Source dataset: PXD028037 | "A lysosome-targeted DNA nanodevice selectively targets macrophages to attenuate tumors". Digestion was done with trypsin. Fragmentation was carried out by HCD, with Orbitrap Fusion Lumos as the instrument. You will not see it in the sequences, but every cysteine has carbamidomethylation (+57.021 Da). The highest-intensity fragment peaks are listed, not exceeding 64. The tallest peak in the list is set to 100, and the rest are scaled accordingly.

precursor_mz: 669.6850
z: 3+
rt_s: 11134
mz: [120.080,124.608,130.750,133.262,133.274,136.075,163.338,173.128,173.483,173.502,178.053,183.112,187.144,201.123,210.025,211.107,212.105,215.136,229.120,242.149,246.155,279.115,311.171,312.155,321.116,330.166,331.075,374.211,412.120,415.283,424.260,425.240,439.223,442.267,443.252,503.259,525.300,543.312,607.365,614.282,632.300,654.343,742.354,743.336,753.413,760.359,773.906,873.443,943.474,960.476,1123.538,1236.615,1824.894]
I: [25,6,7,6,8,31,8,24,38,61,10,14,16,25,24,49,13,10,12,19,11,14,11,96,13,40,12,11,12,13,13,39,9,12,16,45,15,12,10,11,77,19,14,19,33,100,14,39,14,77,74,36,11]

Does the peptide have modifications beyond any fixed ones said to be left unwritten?
Modified: yes (acetylation on the N-terminus).

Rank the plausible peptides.
1. (ac)-SVTLQTVLYSLQEEQAR [99%]

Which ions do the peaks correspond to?
y(6) at 760.36, b(3)-H2O at 312.16, y(8) at 960.48, y(5) at 632.30, y(9) at 1123.54, b(2)-H2O at 211.11, y(4) at 503.26, b(3) at 330.17, b(4)-H2O at 425.24, y(7) at 873.44, y(10) at 1236.62, b(7)-H2O at 753.41, imm. Y at 136.08, a(2) at 201.12, y(6)-NH3 at 743.34, b(6)-H2O at 654.34, LQ internal at 242.15, b(4) at 443.25, y(13)-H2O++ at 773.91, y(6)-H2O at 742.35, b(2) at 229.12, VTLQ internal at 442.27, y(5)-H2O at 614.28, y(3) at 374.21, y(2) at 246.16

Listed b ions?
b2, b3 and b4.

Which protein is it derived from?
Interferon-induced 35 kDa protein homolog (Ifi35, Q9D8C4), residues 2 to 18.

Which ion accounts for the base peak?
The ion at m/z 760.359 is y(6), corresponding to the last 6 residues (QEEQAR), charge 1+.